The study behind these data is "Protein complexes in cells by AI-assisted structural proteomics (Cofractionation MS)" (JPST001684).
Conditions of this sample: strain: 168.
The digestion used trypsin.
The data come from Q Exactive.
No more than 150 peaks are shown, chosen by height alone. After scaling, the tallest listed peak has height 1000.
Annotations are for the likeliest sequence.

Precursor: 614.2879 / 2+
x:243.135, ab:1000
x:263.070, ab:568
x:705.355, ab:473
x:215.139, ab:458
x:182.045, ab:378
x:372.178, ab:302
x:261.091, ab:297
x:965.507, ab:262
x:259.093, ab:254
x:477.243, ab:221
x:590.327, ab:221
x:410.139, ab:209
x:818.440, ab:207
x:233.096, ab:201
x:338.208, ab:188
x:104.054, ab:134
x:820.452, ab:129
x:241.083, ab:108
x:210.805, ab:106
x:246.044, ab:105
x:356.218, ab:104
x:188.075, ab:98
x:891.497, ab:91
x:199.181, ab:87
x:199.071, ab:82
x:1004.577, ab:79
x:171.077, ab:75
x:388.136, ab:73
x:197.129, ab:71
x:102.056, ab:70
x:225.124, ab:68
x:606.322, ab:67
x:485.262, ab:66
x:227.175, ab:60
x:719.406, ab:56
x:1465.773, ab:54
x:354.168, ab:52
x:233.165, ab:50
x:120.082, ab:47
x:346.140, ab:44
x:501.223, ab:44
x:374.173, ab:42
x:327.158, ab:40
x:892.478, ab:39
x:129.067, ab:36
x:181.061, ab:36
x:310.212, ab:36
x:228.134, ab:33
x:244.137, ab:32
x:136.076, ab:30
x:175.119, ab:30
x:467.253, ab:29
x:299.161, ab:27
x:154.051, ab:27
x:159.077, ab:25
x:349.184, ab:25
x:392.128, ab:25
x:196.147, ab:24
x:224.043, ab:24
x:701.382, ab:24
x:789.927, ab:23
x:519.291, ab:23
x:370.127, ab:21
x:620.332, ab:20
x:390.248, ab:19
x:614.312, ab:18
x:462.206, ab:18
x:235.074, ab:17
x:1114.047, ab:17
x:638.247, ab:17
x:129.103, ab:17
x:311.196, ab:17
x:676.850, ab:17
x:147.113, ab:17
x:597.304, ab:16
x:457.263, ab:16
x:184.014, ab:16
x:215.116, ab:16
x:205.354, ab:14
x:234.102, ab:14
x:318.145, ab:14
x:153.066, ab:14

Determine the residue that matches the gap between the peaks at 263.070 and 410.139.
Delta = 147.069; match: phenylalanine (F) (residue mass 147.068).

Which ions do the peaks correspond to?
y1 at 175.12; y3 at 349.18; y5 at 477.24; y6 at 590.33; y7 at 705.36; y8 at 818.44; y9 at 965.51; b2 at 263.07; b3 at 410.14; b5 at 638.25; b2-CH4SO at 199.07; b3-CH4SO at 346.14; b3-H2O at 392.13; a2 at 235.07; imm(M) at 104.05; imm(F) at 120.08

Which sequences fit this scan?
DM[+15.9949]FIDIGASSR
ID confidence: 0.99

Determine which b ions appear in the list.
b2, b3 and b5.

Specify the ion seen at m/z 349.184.
For m/z 349.184, the assignment is y3: the last 3 residues (SSR), charge 1+.

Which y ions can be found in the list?
y1, y3, y5, y6, y7, y8 and y9.